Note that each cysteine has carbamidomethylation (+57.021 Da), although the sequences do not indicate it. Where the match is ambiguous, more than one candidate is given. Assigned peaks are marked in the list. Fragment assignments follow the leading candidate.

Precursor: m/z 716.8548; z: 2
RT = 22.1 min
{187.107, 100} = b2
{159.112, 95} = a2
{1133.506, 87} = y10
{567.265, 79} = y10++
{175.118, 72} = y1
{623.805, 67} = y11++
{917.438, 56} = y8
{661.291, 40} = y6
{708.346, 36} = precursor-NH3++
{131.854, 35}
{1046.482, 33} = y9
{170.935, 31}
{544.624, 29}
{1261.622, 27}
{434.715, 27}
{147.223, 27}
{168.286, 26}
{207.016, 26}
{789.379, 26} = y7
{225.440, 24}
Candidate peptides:
1) SVLSEQKENGADR [secure]
Modifications: none; Precursor error: -0.2 ppm; Share of listed intensity explained: 73%; Stretches of unproven order: S1-V2, E8-D12

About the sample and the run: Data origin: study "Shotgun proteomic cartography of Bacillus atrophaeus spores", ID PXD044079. Sample species: Bacillus atrophaeus ATCC 9372. The sample: strain: ATCC 9372; material: spores; extract: SDS-PAGE single band, trypsin digest. Digested with trypsin. The peptides were measured on Q Exactive HF.